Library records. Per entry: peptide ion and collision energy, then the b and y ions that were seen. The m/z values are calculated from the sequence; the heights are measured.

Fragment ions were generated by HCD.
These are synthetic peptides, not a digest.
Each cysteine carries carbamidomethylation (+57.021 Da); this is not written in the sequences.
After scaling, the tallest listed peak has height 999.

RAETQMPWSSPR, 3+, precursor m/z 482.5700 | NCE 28
[
175.119  83 y1
272.172  21 y2
293.651  64 b5²⁺
357.188  29 b3
359.204  71 y3
365.188  704 y6²⁺
430.708  43 y7²⁺
446.236  420 y4
458.236  98 b4
545.261  60 y9²⁺
586.294  985 b5
632.315  320 y5
717.335  517 b6
729.368  999 y6
860.408  40 y7
]

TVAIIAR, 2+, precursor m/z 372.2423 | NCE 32
[
175.119  181 y1
201.123  193 b2
246.156  46 y2
272.160  38 b3
359.240  130 y3
472.324  144 y4
543.361  999 y5
642.430  31 y6
]

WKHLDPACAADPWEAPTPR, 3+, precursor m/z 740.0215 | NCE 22
[
175.119  81 y1
470.272  297 y4
477.246  921 y8²⁺
504.740  126 b8²⁺
534.759  145 y9²⁺
540.258  314 b9²⁺
541.309  263 y5
565.325  59 b4
575.777  320 b10²⁺
633.290  999 b11²⁺
670.352  199 y6
680.352  144 b5
681.817  98 b12²⁺
721.330  241 y13²⁺
769.856  88 y14²⁺
774.856  139 b13²⁺
839.378  328 b14²⁺
856.431  102 y7
874.896  297 b15²⁺
952.441  115 y17²⁺
953.484  689 y8
1068.511  198 y9
1150.546  125 b10
1265.573  290 b11
]

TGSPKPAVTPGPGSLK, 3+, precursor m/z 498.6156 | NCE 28
[
147.113  162 y1
159.076  126 b2
246.108  74 b3
251.155  42 y5²⁺
328.192  732 y7²⁺
369.711  52 b8²⁺
378.716  135 y8²⁺
420.235  100 b9²⁺
501.303  98 y5
558.325  153 y6
624.869  73 y13²⁺
639.346  131 b7
655.377  999 y7
738.414  494 b8
756.425  87 y8
839.462  157 b9
1023.583  67 y11
]

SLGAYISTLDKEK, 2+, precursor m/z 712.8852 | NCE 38
[
147.113  822 y1
201.123  999 b2
258.145  838 b3
329.182  290 b4
404.250  249 y3
519.277  211 y4
632.361  113 y5
820.441  431 y7
933.525  213 y8
1096.589  191 y9
1224.647  166 y11
]

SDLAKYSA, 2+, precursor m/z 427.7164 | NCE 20
[
177.087  92 y2
203.066  663 b2
270.145  17 y5²⁺
316.150  213 b3
326.687  305 y6²⁺
340.150  59 y3
383.193  28 b7²⁺
384.200  24 y7²⁺
387.187  55 b4
468.245  307 y4
515.282  31 b5
539.282  896 y5
652.366  999 y6
678.346  64 b6
765.378  113 b7
767.393  114 y7
]

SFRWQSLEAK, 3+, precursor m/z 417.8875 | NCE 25
[
147.113  176 y1
196.108  48 b3²⁺
218.150  420 y2
230.642  29 y4²⁺
235.108  110 b2
274.158  24 y5²⁺
289.148  77 b4²⁺
347.193  177 y3
353.177  105 b5²⁺
391.209  153 b3
396.693  56 b6²⁺
431.227  28 y7²⁺
453.235  11 b7²⁺
460.277  266 y4
509.277  999 y8²⁺
517.756  8 b8²⁺
547.309  730 y5
553.275  152 b9²⁺
577.288  143 b4
582.812  551 y9²⁺
675.367  50 y6
705.347  96 b5
792.379  92 b6
861.446  30 y7
905.463  21 b7
]

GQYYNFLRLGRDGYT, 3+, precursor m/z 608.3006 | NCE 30
[
120.066  18 y1
186.087  284 b2
283.129  3 y2
349.151  31 b3
469.246  23 y8²⁺
525.788  30 y9²⁺
599.322  62 y10²⁺
611.278  3 y5
656.344  224 y11²⁺
668.300  16 y6
737.875  461 y12²⁺
781.384  18 y7
819.407  999 y13²⁺
852.418  5 b14²⁺
]

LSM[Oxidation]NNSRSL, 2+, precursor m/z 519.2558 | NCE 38
[
132.102  155 y1
201.123  130 b2
219.134  128 y2
375.235  91 y3
419.198  59 y7²⁺
462.267  330 y4
462.714  26 y8²⁺
576.310  364 y5
690.353  999 y6
837.388  159 y7
906.410  48 b8
924.420  278 y8
]